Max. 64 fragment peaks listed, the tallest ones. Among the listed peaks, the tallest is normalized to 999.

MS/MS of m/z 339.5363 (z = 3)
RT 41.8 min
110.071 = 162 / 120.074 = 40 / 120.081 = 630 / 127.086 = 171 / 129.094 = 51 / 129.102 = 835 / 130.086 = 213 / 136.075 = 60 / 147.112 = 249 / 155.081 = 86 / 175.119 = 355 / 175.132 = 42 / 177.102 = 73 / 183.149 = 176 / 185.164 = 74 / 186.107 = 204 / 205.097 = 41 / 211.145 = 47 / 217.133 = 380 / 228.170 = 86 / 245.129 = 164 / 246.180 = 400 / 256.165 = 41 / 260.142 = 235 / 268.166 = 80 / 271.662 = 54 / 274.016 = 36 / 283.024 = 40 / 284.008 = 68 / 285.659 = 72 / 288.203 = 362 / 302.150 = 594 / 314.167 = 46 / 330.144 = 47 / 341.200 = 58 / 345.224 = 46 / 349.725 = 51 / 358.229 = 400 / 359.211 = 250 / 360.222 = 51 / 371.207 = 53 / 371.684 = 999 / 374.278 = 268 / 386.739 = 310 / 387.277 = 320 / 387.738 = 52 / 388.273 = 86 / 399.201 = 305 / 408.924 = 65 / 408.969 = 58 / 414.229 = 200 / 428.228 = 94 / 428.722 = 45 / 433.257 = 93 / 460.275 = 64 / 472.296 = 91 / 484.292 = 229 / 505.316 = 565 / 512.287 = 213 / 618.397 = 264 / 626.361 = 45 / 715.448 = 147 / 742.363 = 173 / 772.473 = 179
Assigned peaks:
- 129.102: y1-H2O
- 120.081: immonium F
- 302.150: b3
- 505.316: y4
- 246.180: y2
- 358.229: y6++
- 217.133: a2
- 386.739: y7++
- 399.201: b4
- 374.278: y3
- 618.397: y5
- 359.211: int. MKV
- 147.112: y1
- 260.142: int. MK
- 484.292: a5
- 130.086: y1-NH3
- 512.287: b5
- 772.473: y7
- 183.149: int. PI-CO
- 127.086: int. GP-CO
- 245.129: b2
- 715.448: y6
- 472.296: int. IMKV
- 228.170: y2-H2O
- 155.081: int. GP
- 268.166: int. GPI
- 177.102: int. FG-CO
- 460.275: y8++
- 371.207: a4
- 211.145: int. PI
- 205.097: int. FG
Top candidate: PFGPIMKVK
Conf.: possible
Not ruled out: PFGPLMKVK (possible)
Precursor neutral mass: 1015.587 Da

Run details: Source organism: Homo sapiens. Enzyme used for proteolysis: trypsin. The fragments were produced by HCD.